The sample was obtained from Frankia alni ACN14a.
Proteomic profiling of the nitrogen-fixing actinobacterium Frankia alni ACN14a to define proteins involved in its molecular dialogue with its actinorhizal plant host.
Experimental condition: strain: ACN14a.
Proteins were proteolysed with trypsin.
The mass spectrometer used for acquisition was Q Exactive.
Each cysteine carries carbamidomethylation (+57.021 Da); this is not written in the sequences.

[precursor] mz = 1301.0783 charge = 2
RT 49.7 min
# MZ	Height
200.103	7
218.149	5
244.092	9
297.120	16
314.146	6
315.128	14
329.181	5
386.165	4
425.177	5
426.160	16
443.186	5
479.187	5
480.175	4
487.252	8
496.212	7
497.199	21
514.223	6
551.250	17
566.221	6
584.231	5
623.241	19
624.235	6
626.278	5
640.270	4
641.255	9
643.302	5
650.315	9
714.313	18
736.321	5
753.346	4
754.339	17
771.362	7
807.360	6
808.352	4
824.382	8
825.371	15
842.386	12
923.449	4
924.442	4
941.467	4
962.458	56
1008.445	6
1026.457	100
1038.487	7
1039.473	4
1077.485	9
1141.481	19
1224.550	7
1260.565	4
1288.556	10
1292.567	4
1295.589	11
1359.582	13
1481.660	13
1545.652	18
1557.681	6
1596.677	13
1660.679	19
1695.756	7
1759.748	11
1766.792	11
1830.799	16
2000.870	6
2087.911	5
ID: QANEASGLAVDGEAFDPSQYGM[+15.9949]EAK
How sure: near certain
Mass error: +3.2 ppm
Cleavages seen: 17 of 24
From protein: Small ribosomal subunit protein bS1 (rpsA, Q0RPU6)
Protein positions: 402-426
Order not shown by the fragments: Q1-A2, G7-L8, G12-E13, P17-S18, G21-E23, A24-K25
Assigned peaks: b2 200.103, y2 218.149, NE internal 244.092, b3-NH3 297.120, b3 314.146, ANE internal 315.128, y3-H2O 329.181, ANEA internal 386.165, b4-H2O 425.177, b4-NH3 426.160, b4 443.186, y5-CH4SO 487.252, b5-H2O 496.212, b5-NH3 497.199, b5 514.223, y5 551.250, b6-NH3 584.231, b7-H2O 640.270, b7-NH3 641.255, y6-CH4SO 650.315, y6 714.313, b8-H2O 753.346, b8-NH3 754.339, b8 771.362, b9-H2O 824.382, b9-NH3 825.371, b9 842.386, b10-H2O 923.449, b10-NH3 924.442, b10 941.467, y9-CH4SO 962.458, y9-H2O 1008.445, y9 1026.457, b11-H2O 1038.487, b11-NH3 1039.473, y10-CH4SO 1077.485, y10 1141.481, b13-H2O 1224.550, y11 1288.556, precursor-NH3++ 1292.567, b14-H2O 1295.589, y12 1359.582, y14-CH4SO 1481.660, y14 1545.652, b16-H2O 1557.681, y15-CH4SO 1596.677, y15 1660.679, y16-CH4SO 1695.756, b18 1759.748, y17-CH4SO 1766.792, y17 1830.799, y19 2000.870, y20 2087.911